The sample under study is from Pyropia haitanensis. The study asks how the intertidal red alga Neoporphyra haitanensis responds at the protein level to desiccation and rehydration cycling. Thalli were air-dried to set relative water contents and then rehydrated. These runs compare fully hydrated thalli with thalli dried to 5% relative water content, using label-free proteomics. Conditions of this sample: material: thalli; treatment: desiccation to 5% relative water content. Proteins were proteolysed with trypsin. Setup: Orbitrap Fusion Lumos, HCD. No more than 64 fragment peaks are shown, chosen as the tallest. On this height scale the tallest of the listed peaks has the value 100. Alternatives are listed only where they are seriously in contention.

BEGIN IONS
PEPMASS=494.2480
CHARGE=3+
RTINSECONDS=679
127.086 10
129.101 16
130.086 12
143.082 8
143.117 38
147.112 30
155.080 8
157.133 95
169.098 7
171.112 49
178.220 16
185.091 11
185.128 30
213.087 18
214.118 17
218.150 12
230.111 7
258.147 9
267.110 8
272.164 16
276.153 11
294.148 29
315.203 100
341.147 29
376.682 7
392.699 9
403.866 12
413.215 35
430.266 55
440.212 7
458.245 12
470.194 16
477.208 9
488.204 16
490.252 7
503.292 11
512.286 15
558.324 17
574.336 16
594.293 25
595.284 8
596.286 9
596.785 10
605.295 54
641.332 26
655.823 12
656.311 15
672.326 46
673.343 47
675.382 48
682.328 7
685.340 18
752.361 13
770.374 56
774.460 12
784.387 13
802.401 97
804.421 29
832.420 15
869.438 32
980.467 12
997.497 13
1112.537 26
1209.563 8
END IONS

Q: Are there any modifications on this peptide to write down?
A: The answer is no.

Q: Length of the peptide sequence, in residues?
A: Its length is 13 residues.

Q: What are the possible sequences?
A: VATPDQVEEVHEK - near certain, 99%

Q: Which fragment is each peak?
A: 129.101 (y(1)-H2O) | 130.086 (y(1)-NH3) | 143.117 (a(2)) | 147.112 (y(1)) | 171.112 (b(2)) | 258.147 (y(2)-H2O) | 272.164 (b(3)) | 276.153 (y(2)) | 341.147 (int(PDQ)) | 376.682 (y(6)-H2O++) | 403.866 (y(10)+++) | 413.215 (y(3)) | 490.252 (y(8)-H2O++) | 512.286 (y(4)) | 594.293 (b(6)-H2O) | 595.284 (b(6)-NH3) | 596.286 (y(10)-H2O++) | 596.785 (y(10)-NH3++) | 605.295 (y(10)++) | 641.332 (y(5)) | 655.823 (y(11)++) | 682.328 (y(12)-H2O++) | 752.361 (y(6)-H2O) | 770.374 (y(6)) | 869.438 (y(7)) | 980.467 (y(8)-NH3) | 997.497 (y(8)) | 1112.537 (y(9)) | 1209.563 (y(10))